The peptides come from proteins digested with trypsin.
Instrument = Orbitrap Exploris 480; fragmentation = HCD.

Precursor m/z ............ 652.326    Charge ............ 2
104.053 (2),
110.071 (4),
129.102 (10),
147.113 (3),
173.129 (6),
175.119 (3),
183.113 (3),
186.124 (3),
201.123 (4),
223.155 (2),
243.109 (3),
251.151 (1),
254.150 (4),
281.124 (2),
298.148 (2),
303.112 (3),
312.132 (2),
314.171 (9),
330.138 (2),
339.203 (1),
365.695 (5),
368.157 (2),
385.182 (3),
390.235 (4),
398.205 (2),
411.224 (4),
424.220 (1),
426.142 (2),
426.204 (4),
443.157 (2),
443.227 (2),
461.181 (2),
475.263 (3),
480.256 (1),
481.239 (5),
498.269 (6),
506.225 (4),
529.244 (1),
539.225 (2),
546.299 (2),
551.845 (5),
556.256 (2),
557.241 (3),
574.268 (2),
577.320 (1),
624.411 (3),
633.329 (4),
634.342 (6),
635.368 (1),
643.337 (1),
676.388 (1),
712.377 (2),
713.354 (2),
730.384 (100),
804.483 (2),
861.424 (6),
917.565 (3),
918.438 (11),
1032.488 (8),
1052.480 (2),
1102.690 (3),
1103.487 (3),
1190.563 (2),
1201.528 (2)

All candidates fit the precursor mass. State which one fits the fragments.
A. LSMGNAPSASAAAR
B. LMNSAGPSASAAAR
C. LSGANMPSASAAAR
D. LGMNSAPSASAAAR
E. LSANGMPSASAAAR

E. Looking at matched b and y ions, we get 9 for A, 8 for B, 11 for C, 8 for D and 13 for E.

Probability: 0.99
Fragment assignments: 104.053: immonium M, 173.129: a2, 175.119: y1, 183.113: b2-H2O, 201.123: b2, 243.109: int(ANG), 254.150: b3-H2O, 303.112: int(NGM), 365.695: y8++, 426.204: b5-NH3, 443.227: b5, 475.263: y5, 546.299: y6, 556.256: b6-H2O, 557.241: b6-NH3, 574.268: b6, 633.329: y7, 712.377: y8-H2O, 713.354: y8-NH3, 730.384: y8, 861.424: y9, 918.438: y10, 1032.488: y11, 1190.563: y13
Probably co-isolated: SIGKLKVTSLEK, 2+, precursor 651.90. Ions: 147.113: y1, 577.320: y5, 676.388: y6, 804.483: y7, 917.565: y8, 1102.690: y10